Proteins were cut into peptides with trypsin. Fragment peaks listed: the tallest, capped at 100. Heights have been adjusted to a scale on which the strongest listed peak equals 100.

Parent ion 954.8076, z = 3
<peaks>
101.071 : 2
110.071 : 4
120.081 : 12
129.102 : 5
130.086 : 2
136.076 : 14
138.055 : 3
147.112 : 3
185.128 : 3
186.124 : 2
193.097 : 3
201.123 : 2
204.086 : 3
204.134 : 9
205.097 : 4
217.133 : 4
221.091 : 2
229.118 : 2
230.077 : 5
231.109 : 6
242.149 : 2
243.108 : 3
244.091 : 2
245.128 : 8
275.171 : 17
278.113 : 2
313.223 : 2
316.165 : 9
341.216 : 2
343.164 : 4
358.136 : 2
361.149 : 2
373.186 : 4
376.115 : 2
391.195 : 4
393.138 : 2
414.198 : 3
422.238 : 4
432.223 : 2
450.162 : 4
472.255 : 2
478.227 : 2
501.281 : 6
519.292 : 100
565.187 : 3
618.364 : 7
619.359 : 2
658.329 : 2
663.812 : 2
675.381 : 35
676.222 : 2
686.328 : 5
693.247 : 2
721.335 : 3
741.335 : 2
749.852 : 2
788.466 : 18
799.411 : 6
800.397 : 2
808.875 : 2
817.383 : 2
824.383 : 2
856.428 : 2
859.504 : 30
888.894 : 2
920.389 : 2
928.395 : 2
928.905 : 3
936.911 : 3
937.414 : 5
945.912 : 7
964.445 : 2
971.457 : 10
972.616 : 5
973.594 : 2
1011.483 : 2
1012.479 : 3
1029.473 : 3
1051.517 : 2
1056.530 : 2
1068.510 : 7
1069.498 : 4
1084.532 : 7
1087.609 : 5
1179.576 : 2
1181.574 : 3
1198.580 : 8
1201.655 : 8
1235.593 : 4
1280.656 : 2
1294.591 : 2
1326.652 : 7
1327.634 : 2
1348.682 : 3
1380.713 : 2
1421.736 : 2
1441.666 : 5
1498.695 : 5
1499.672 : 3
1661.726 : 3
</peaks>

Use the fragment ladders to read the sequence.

Neutral mass 2861.401 Da (precursor m/z 954.8076, 3+).

y series, read from the C-terminus, starting from water plus a proton (19.018):
y1 147.112: +128.094 = K
y2 204.134: +57.022 = G
y3 275.171: +71.037 = A
y4 422.238: +147.067 = F
y5 519.292: +97.054 = P
y6 618.364: +99.072 = V
y7 675.381: +57.017 = G
y8 788.466: +113.085 = L/I
y9 859.504: +71.038 = A
y11 1087.609: +228.105 = a gap that fits D + L/I, or E + V, or M + P, or N + N (order open)
y12 1201.655: +114.046 = N
y14 1421.736: +220.081 = a gap that fits G + Y (order open)
Delta (MH+ - last y): 1440.67 = an unread stretch

b series, reading in from the N-terminus, initial value a proton (1.007):
b2 205.097: +204.090 = a gap that fits F + G (order open)
b(n) 478.227: +273.130 = a gap that fits C(+57.02) + L/I, or S + W (order open)
b(n) 686.328: +208.101 = a gap that fits A + H (order open)
b(n) 799.411: +113.083 = L/I
b(n) 856.428: +57.017 = G
b(n) 971.457: +115.029 = D
b(n) 1084.532: +113.075 = L/I
b(n) 1198.580: +114.048 = N
b(n) 1326.652: +128.072 = Q
b(n) 1441.666: +115.014 = D
b(n) 1498.695: +57.029 = G

Between the cleavages of b 1498.695 and y 1201.655, by the precursor mass: 163.07 = Y

That gives [204.090 Da][273.130 Da][208.101 Da]LGDLNQDGYN[228.105 Da]ALGVPFAGK; these steps do not settle the rest. Read L as L or I.

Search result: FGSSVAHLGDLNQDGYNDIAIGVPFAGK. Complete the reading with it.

204.090: FG, 204.090 by calculation
273.130: SSV, 273.132 by calculation
208.101: AH, 208.096 by calculation
228.105: DI, 228.111 by calculation
Peptide mass: 2861.398 Da (calculated).

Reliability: confident, 99%
Fragment matches: y5 at 519.292; y7 at 675.381; y9 at 859.504; y8 at 788.466; y3 at 275.171; imm(Y) at 136.076; imm(F) at 120.081; b10 at 971.457; y2 at 204.134; int. PFA at 316.165; b12 at 1198.580; int. PF at 245.128; y12 at 1201.655; b18++ at 945.912; b11 at 1084.532; b13 at 1326.652; y6 at 618.364; b8 at 799.411; b14 at 1441.666; y1-H2O at 129.102; b7 at 686.328; int. ND at 230.077; y11 at 1087.609; b15 at 1498.695; b18-NH3++ at 937.414; int. PFAG at 373.186; b2 at 205.097; int. PF-CO at 217.133; int. DGYN at 450.162; y4 at 422.238; b8-H2O++ at 391.195; imm(H) at 110.071; b18-H2O++ at 936.911; y1 at 147.112; b14++ at 721.335; int. NDIA at 414.198; int. NQ at 243.108; int. GY-CO at 193.097; b20-NH3++ at 1029.473; int. IA at 185.128; y14 at 1421.736; b4-H2O at 361.149; b15++ at 749.852; int. NQD at 358.136; imm(Q) at 101.071; int. AIG at 242.149; y2-H2O at 186.124; int. DL at 229.118; a7 at 658.329; int. QD at 244.091; y1-NH3 at 130.086; b9 at 856.428; int. AIGV at 341.216; int. GY at 221.091; b15-NH3++ at 741.335; int. DL-CO at 201.123; int. YN at 278.113; int. YND at 393.138; b5 at 478.227